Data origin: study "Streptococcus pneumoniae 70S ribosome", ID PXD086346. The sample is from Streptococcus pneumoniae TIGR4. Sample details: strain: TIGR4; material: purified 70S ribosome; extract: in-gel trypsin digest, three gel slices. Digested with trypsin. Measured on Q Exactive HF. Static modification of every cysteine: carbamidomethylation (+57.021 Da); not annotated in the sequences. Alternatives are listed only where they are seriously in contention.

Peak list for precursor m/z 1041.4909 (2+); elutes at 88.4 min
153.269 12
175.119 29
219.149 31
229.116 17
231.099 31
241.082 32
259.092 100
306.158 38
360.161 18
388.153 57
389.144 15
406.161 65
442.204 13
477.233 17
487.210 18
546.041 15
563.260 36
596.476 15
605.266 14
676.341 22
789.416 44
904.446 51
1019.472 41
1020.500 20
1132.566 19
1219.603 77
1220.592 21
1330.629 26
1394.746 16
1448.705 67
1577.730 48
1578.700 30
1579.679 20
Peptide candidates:
  EEFVETQSLDDLIQEMR [99%]
Mods: none | Elemental formula: C88H140N22O34S | Theoretical neutral mass: 2080.9623 Da | Intensity explained: 78% | From protein: Mid-cell-anchored protein Z (mapZ, Q8DR55) | Residues: 73-89 | Organism: Streptococcus pneumoniae | Precursor neutral mass: 2080.967 Da
Marked peaks: 175.119 -> y1, 229.116 -> int VE, 231.099 -> a2, 241.082 -> b2-H2O, 259.092 -> b2, 306.158 -> y2, 388.153 -> b3-H2O, 406.161 -> b3, 477.233 -> int FVET, 487.210 -> b4-H2O, 563.260 -> y4, 676.341 -> y5, 789.416 -> y6, 904.446 -> y7, 1019.472 -> y8, 1132.566 -> y9, 1219.603 -> y10, 1330.629 -> y11-NH3, 1448.705 -> y12, 1577.730 -> y13